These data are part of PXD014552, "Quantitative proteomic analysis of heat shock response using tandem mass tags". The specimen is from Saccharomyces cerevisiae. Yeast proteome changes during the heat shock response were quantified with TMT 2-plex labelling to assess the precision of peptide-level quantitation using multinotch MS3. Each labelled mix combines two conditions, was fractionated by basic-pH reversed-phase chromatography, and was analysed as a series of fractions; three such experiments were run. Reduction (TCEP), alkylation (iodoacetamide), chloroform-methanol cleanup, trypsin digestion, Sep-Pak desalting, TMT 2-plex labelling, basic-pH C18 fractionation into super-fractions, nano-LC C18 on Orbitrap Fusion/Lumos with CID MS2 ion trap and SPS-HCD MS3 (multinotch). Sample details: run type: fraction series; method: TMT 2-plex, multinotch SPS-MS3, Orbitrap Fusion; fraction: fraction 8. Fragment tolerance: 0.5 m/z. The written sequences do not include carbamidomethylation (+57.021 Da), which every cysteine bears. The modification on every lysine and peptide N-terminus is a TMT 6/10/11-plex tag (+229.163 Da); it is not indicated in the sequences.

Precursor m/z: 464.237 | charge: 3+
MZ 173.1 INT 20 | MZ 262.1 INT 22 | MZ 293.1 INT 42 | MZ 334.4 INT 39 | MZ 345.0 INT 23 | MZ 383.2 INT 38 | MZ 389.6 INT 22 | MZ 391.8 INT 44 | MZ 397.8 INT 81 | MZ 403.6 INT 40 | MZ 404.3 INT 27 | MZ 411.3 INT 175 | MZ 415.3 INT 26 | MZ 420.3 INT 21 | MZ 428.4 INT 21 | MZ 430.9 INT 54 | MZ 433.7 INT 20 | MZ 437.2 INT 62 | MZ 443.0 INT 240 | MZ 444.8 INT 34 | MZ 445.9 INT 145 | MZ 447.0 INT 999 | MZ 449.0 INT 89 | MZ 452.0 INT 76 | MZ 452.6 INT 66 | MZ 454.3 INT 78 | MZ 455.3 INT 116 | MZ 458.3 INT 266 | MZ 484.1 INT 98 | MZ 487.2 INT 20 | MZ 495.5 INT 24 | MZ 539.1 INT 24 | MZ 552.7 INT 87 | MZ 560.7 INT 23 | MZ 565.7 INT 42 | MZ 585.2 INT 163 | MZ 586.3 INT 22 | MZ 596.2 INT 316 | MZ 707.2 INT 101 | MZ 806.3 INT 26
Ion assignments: 383.2 y3; 484.1 y4; 585.2 y5; 293.1 y5(2+); 443.0 y8(2+); 707.2 b4; 806.3 b5; 403.6 b5(2+); 454.3 b6(2+); 458.3 parent-18(3+); 586.3 y5 isotope
ID: M[Oxidation]ESNVTTAHR, confident
Calculated monoisotopic mass: 1389.6874 Da | Measured neutral mass: 1389.689 Da | Order not fixed by the main ion series: M1-E2, S3-N4, A8-R10